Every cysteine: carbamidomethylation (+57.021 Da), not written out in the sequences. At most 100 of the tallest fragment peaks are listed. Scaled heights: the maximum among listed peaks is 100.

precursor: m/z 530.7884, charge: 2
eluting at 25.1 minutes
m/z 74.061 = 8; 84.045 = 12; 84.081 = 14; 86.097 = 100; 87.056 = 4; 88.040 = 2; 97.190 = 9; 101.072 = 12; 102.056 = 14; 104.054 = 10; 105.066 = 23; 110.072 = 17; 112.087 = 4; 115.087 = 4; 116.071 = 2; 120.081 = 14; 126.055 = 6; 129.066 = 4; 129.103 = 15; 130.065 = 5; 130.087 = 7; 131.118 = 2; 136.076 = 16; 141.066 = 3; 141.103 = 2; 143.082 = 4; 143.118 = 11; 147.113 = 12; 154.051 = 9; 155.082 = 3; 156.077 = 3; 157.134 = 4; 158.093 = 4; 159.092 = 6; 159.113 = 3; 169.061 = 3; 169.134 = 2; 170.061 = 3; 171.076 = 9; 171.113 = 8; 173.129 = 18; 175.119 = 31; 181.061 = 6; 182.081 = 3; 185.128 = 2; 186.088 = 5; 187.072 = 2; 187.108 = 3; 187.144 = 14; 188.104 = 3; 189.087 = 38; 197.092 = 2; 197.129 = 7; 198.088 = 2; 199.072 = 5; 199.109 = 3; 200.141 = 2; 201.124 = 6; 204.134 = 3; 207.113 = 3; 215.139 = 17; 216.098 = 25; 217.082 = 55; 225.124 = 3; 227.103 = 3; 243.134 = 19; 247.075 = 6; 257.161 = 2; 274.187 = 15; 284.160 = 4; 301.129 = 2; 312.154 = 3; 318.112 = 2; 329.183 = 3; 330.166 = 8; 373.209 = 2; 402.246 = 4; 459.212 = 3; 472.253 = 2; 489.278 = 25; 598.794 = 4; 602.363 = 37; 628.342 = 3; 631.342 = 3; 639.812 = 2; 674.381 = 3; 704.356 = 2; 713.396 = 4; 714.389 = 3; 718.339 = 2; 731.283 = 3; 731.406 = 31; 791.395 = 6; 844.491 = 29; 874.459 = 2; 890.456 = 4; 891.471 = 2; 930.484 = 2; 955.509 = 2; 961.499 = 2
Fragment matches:
m/z 175.12: y(1)
m/z 274.19: y(2)
m/z 402.25: y(3)
m/z 489.28: y(4)
m/z 602.36: y(5)
m/z 731.41: y(6)
m/z 844.49: y(7)
m/z 217.08: b(2)
m/z 330.17: b(3)
m/z 459.21: b(4)
m/z 158.09: y(1)-NH3
m/z 257.16: y(2)-NH3
m/z 472.25: y(4)-NH3
m/z 713.40: y(6)-H2O
m/z 199.07: b(2)-H2O
m/z 312.15: b(3)-H2O
m/z 189.09: a(2)
m/z 173.13: internal LS-CO
m/z 188.10: internal SQ-CO
m/z 198.09: internal SQ-H2O
m/z 201.12: internal LS
m/z 215.14: internal Q(deam)L-CO
m/z 216.10: internal SQ
m/z 243.13: internal Q(deam)L
m/z 329.18: internal LSQ
m/z 84.05: imm(E-H2O)
m/z 86.10: imm(L/I)
m/z 101.07: imm(Q)
m/z 102.06: imm(E)
m/z 112.09: imm(R-NH3)
Interpretation: SQ(deam)LELSQVR, probability 98%
Calculated mass: 1059.5560 Da
Matched intensity: 59%
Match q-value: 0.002
Order not fixed by the main ion series: S1-Q2

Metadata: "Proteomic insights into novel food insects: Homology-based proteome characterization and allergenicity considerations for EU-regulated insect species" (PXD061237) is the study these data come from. Recorded for this sample: material: dried whole insect powder. Enzyme: trypsin. The spectra were recorded on Q Exactive HF.